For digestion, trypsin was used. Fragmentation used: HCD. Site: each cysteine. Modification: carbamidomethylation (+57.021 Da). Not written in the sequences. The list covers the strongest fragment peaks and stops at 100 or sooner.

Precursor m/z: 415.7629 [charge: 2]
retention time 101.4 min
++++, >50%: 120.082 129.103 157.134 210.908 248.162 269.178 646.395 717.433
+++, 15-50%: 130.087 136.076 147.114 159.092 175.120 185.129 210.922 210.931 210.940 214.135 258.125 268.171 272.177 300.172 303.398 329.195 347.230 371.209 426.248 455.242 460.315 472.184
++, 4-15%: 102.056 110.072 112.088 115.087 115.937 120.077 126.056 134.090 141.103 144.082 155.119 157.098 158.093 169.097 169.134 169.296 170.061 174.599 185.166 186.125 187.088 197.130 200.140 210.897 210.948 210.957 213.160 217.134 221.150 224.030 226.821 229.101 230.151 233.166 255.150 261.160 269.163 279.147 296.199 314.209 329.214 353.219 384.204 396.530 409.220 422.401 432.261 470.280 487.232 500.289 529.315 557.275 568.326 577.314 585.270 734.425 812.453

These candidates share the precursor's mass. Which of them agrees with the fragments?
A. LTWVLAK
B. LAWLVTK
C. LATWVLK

B

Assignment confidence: confident, 99%
Fragment annotation: y1+ = 147.114; y2+ = 248.162; y3+ = 347.230; y4+ = 460.315; y5+ = 646.395; y6+ = 717.433; b2+ = 185.129; b3+ = 371.209; y1-H2O+ = 129.103; y1-NH3+ = 130.087; y2-H2O+ = 230.151; a2+ = 157.134; internal LVT-H2O = 296.199; internal LVT = 314.209; internal AWLV = 470.280; internal WLVT = 500.289; imm W = 159.092